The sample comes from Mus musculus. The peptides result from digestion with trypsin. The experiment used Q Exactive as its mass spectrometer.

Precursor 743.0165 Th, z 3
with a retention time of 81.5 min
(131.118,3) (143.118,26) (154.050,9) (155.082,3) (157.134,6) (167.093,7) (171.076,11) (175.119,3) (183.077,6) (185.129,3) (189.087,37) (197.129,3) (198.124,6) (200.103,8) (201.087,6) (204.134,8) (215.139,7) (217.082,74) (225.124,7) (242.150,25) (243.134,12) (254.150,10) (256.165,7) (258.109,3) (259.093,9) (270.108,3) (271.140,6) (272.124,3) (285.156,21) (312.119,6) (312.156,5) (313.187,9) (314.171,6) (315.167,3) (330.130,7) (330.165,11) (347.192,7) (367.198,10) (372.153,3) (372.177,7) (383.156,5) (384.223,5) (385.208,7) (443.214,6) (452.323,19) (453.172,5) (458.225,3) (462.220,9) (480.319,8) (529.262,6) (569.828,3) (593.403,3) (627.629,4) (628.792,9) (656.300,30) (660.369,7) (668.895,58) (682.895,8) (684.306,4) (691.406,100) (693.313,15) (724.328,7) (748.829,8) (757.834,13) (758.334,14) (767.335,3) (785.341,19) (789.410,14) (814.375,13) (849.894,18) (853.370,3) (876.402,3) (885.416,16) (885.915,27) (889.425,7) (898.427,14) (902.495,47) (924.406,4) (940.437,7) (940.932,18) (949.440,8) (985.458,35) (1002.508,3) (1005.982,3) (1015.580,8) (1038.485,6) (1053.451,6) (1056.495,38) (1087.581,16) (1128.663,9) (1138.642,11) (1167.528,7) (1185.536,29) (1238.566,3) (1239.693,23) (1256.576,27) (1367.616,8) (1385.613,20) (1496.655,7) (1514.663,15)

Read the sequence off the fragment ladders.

In neutral form, the 3+ precursor at m/z 743.0165 has a mass of 2226.028 Da.

y ladder, read from the C-terminal end, beginning with water plus a proton (19.018):
y2 204.134: +185.116 = a mass that would fit G + K
y4 462.220: +258.086 = maybe E + E
y5 656.300: +194.080 = H(+57.02)
y6 785.341: +129.041 = E
y7 898.427: +113.086 = L/I
y8 985.458: +87.031 = S
y9 1056.495: +71.037 = A
y10 1185.536: +129.041 = E
y11 1256.576: +71.040 = A
y12 1385.613: +129.037 = E
y13 1514.663: +129.050 = E
What remains between the final y ion and the whole peptide (MH+)? 712.37 = an unassigned stretch

With a proton (1.007) as the starting point, the b ladder from the N-terminus reads:
b2 217.082: +216.075 = a mass that would fit D + T, or E + S
b3 330.165: +113.083 = L/I
b4 458.225: +128.060 = Q
b5 529.262: +71.037 = A

b 529.262 plus y 1514.663 differs from the neutral mass plus two protons by 184.12 = a mass that would fit A + L/I

That gives [216.075 Da]LQA[184.12 Da]EEAEASLEH[+57.0215][258.086 Da][185.116 Da]; these steps do not settle the rest. I and L are not distinguished.

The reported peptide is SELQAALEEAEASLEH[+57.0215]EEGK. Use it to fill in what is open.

The gap of 216.075 is SE, calculated 216.075.
The gap of 184.12 is AL, calculated 184.121.
The gap of 258.086 is EE, calculated 258.085.
The gap of 185.116 is GK, calculated 185.116.
Its calculated mass is 2226.029 Da, and the precursor gives 2226.028.

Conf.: 90%
Fragment assignments: 204.13 -> y2 | 167.09 -> y3²⁺ | 462.22 -> y4 | 656.30 -> y5 | 785.34 -> y6 | 898.43 -> y7 | 985.46 -> y8 | 1056.50 -> y9 | 1185.54 -> y10 | 1256.58 -> y11 | 628.79 -> y11²⁺ | 1385.61 -> y12 | 693.31 -> y12²⁺ | 1514.66 -> y13 | 757.83 -> y13²⁺ | 814.38 -> y14²⁺ | 849.89 -> y15²⁺ | 885.42 -> y16²⁺ | 949.44 -> y17²⁺ | 1005.98 -> y18²⁺ | 217.08 -> b2 | 330.17 -> b3 | 458.23 -> b4 | 529.26 -> b5 | 315.17 -> y3-H2O | 767.34 -> y6-H2O | 1038.49 -> y9-H2O | 1167.53 -> y10-H2O | 1238.57 -> y11-H2O | 1367.62 -> y12-H2O | 684.31 -> y12-H2O²⁺ | 1496.66 -> y13-H2O | 748.83 -> y13-H2O²⁺ | 876.40 -> y16-H2O²⁺ | 940.44 -> y17-H2O²⁺ | 940.93 -> y17-NH3²⁺ | 312.16 -> b3-H2O | 189.09 -> a2 | 157.13 -> internal AL-CO | 183.08 -> internal EA-H2O | 185.13 -> internal AL | 200.10 -> internal QA | 201.09 -> internal EA | 215.14 -> internal EL-CO | 225.12 -> internal EL-H2O | 242.15 -> internal LQ | 243.13 -> internal EL | 256.17 -> internal AAL | 259.09 -> internal EE | 271.14 -> internal QAA | 272.12 -> internal AEA | 312.12 -> internal EEA-H2O | 313.19 -> internal LQA | 314.17 -> internal ALE | 330.13 -> internal EEA | 372.18 -> internal LEE | 384.22 -> internal LQAA | 385.21 -> internal AALE | 443.21 -> internal ALEE | 453.17 -> internal EH[+57.0215]E | 758.33 -> y13²⁺ iso1 | 885.92 -> y16²⁺ iso1